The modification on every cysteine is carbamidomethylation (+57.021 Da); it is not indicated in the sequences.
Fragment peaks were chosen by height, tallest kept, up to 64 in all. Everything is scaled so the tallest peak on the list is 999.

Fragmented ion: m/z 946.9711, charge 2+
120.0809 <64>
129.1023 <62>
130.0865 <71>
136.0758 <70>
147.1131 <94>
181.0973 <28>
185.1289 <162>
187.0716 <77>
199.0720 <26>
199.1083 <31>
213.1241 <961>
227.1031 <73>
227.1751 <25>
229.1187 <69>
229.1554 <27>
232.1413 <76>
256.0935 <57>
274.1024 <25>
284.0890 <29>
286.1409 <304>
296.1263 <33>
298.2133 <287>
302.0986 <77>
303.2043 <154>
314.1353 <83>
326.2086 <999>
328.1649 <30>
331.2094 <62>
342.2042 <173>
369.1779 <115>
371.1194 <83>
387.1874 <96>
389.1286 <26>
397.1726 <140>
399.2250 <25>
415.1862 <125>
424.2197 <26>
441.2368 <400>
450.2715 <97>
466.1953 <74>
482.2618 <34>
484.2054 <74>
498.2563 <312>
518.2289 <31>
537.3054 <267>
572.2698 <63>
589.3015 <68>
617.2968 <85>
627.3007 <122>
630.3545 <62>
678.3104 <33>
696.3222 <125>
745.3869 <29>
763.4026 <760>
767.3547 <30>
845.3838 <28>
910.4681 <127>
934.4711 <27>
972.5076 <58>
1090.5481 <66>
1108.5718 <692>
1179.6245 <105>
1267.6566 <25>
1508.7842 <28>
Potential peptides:
1. [Acetyl]-GILDGESAPTFPESFGVK | 99%
Formula: C86H129N19O29 | Theoretical neutral mass: 1891.9204 Da | Intensity explained: 85% | Bond coverage: 12 of 17 | Source protein: ADP-ribosylhydrolase ARH1 (ADPRH, P54922) | Protein positions: 235-252 | Measured neutral mass: 1891.928 Da | Order not shown by the fragments: G1-I2, S7-A8, P9-T10, P12-E13, G16-V17
Matched peaks:
m/z 147.1131: y1 +K
m/z 303.2043: y3 +GV
m/z 450.2715: y4 +F
m/z 537.3054: y5 +S
m/z 763.4026: y7 +PE
m/z 910.4681: y8 +F
m/z 1108.5718: y10 +PT
m/z 213.1241: b2 +[Acetyl]-GI
m/z 326.2086: b3 +L
m/z 441.2368: b4 +D
m/z 498.2563: b5 +G
m/z 627.3007: b6 +E
m/z 129.1023: y1-H2O
m/z 130.0865: y1-NH3
m/z 229.1554: y2-NH3
m/z 745.3869: y7-H2O
m/z 1090.5481: y10-H2O
m/z 696.3222: b7-H2O
m/z 767.3547: b8-H2O
m/z 185.1289: a2
m/z 298.2133: a3
m/z 181.0973: PT-H2O internal
m/z 187.0716: GE internal
m/z 199.1083: PT internal
m/z 227.1031: PE internal
m/z 227.1751: IL internal
m/z 229.1187: LD internal
m/z 256.0935: GES-H2O internal
m/z 274.1024: GES internal
m/z 284.0890: DGE-H2O internal
m/z 286.1409: LDG internal
m/z 296.1263: PES-H2O internal
m/z 302.0986: DGE internal
m/z 314.1353: PES internal
m/z 342.2042: ILD internal
m/z 389.1286: DGES internal
m/z 399.2250: ILDG internal
m/z 415.1862: LDGE internal
m/z 518.2289: PESFG internal
m/z 572.2698: PTFPE internal
m/z 617.2968: PESFGV internal
m/z 120.0809: Imm-F

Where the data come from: Taxon: Homo sapiens. Cleavage enzyme: trypsin. The experiment used HCD for fragmentation.